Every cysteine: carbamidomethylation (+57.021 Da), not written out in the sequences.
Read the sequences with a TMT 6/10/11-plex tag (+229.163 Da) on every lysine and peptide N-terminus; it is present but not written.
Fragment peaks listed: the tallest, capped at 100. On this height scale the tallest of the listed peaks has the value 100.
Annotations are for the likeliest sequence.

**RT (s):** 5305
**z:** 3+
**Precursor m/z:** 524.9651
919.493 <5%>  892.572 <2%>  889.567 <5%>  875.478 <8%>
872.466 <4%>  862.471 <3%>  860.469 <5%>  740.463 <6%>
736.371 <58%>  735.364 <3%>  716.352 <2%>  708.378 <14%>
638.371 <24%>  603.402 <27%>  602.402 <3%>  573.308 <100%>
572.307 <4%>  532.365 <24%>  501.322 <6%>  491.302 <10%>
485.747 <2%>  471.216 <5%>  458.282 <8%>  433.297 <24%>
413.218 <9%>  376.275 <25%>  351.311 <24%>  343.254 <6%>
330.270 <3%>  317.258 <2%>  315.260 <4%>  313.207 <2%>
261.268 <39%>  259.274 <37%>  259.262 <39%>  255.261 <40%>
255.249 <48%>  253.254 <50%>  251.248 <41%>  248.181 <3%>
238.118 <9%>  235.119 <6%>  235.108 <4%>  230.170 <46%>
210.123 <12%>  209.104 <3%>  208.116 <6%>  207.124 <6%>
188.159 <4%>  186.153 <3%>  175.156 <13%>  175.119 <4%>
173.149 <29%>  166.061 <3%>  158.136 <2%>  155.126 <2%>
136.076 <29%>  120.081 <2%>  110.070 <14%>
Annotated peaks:
* 376.275 = y(1)
* 433.297 = y(2)
* 532.365 = y(3)
* 603.402 = y(4)
* 740.463 = y(5)
* 343.254 = b(1)
* 458.282 = b(2)
* 573.308 = b(3)
* 736.371 = b(4)
* 485.747 = b(6)++
* 315.260 = a(1)
* 708.378 = a(4)
* 110.070 = immonium H
* 136.076 = immonium Y
* 230.170 = intact tag
Best match: IDDYPHAVGK (0.99)
Chemical formula: C66[13C]8H115N15[15N]2O20
Theoretical neutral mass: 1571.8713 Da
Error: +1.4 ppm
Bonds covered: 9 of 9
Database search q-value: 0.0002

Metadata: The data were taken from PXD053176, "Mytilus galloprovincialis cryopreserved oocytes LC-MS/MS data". Derived from Mytilus galloprovincialis. Sample conditions: material: oocytes; multiplexed conditions: seawater control, DMSO 1.5 M, ethylene glycol 1.5 M, each cryoprotectant with flash freezing or monitored slow freezing; fraction: 6. The digest was prepared with trypsin. Acquired on LTQ Orbitrap Elite.